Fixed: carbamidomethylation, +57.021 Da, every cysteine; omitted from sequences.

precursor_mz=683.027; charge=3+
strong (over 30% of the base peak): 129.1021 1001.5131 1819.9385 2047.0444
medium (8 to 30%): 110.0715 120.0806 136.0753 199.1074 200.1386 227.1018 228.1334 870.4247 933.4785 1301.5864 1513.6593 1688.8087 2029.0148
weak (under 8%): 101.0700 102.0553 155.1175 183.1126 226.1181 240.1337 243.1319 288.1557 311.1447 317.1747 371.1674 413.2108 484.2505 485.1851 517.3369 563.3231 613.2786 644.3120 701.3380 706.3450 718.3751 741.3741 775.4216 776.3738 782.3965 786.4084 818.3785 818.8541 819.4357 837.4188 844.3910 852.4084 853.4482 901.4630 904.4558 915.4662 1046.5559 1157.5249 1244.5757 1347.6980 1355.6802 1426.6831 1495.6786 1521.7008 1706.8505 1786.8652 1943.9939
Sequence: NINAAKSSFLPEEEKKEL - firm
Chemical formula: C90H147N23O31; Calculated monoisotopic mass: 2046.0633 Da; Explained intensity: 39%; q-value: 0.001; Source protein: Adenosine deaminase (Ada, P03958); Location: 326-343; Measured neutral mass: 2046.059 Da
Labelled peaks: y4 (517.3369); y6 (775.4216); y7 (904.4558); y8 (1001.5131); y12^2 (718.3751); y15^2 (853.4482); y16 (1819.9385); b2 (228.1334); b4 (413.2108); b5 (484.2505); b8 (786.4084); b9 (933.4785); b10 (1046.5559); y2-18 (243.1319); y16-18^2 (901.4630); b9-18 (915.4662); a2 (200.1386); internal PEEE (485.1851); internal PEEEK (613.2786); internal PEEEKK (741.3741); imm E (102.0553); imm F (120.0806)

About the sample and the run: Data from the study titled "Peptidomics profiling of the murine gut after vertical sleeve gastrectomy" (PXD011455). The origin of the sample is Mus musculus. The sample: extract: 80% acetonitrile supernatant, HLB solid phase extraction, reduced and alkylated peptides. Protease treatment was omitted before the peptides were measured. For these measurements the instrument was Q Exactive.